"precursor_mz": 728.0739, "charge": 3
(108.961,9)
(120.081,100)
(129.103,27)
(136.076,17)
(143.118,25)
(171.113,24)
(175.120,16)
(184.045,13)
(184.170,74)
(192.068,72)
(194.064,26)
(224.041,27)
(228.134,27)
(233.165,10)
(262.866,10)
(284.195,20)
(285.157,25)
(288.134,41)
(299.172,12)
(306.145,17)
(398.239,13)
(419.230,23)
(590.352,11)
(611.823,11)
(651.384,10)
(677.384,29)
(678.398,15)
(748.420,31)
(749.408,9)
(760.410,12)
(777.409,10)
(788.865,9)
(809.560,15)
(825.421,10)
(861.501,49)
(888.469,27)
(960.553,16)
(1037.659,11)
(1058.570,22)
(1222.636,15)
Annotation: 590.352 [y6], 677.384 [y7 +S], 748.420 [y8 +A], 861.501 [y9 +I], 171.113 [b2 +AV], 284.195 [b3 +I], 398.239 [b4 +N], 651.384 [b7 +PGV], 1222.636 [b13], 129.103 [y1-18], 143.118 [a2], 285.157 [int NAV]
Possible identities:
  AVINPGVTIGDNAVIASGSVVTK | probable, 90%
Modified residues: none; Molecular formula: C95H164N26O32; Error: -0.3 ppm; Matched intensity: 30%; Protein: Probable maltose O-acetyltransferase (maa, P37515); Protein's organism: Bacillus subtilis; Observed mass: 2181.200 Da

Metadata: Organism of origin: Bacillus subtilis subsp. subtilis str. 168. Sample conditions: strain: 168. Cleavage enzyme: trypsin. The mass spectrometer used for acquisition was Q Exactive.